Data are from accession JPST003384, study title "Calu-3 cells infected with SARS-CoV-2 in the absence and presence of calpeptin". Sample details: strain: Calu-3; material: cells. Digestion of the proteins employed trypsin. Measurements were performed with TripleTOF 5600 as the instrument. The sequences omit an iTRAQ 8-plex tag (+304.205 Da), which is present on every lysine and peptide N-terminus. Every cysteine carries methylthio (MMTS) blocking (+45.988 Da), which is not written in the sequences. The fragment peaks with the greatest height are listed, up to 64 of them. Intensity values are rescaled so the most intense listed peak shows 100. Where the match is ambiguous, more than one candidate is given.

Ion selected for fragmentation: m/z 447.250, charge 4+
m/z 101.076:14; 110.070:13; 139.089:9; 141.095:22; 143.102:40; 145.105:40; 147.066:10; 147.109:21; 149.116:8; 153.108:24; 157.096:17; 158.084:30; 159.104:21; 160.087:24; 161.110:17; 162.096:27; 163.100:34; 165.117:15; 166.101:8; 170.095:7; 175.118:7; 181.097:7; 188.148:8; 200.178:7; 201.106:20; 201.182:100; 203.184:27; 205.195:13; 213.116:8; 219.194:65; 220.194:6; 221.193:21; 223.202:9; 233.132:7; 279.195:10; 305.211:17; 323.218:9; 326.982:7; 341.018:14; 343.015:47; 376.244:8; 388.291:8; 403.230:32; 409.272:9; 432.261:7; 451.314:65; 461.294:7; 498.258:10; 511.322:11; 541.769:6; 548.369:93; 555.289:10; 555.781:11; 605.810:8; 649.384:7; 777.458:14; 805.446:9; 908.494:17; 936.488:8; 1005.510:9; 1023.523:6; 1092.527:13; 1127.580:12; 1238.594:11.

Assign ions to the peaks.
451.314 [y1 +K], 548.369 [y2 +P], 555.289 [y7^2+], 805.446 [b4], 403.230 [b4^2+], 936.488 [b5 +M], 1023.523 [b6 +S], 555.781 [b7^2+ +S], 1238.594 [b8 +Q], 1005.510 [b6-18], 1092.527 [b7-18], 649.384 [a3], 908.494 [a5], 305.211 [whole tag]

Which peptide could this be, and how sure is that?
SREQMSSQPK (99%)

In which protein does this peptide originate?
Anamorsin (CIAPIN1, Q6FI81), residues 262 to 271.

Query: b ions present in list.
b4, b5, b6, b7 and b8.

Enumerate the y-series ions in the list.
y1, y2 and y7.

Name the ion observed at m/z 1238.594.
You are looking at b8 at m/z 1238.594, which corresponds to the first 8 residues (SREQMSSQ), charge 1+.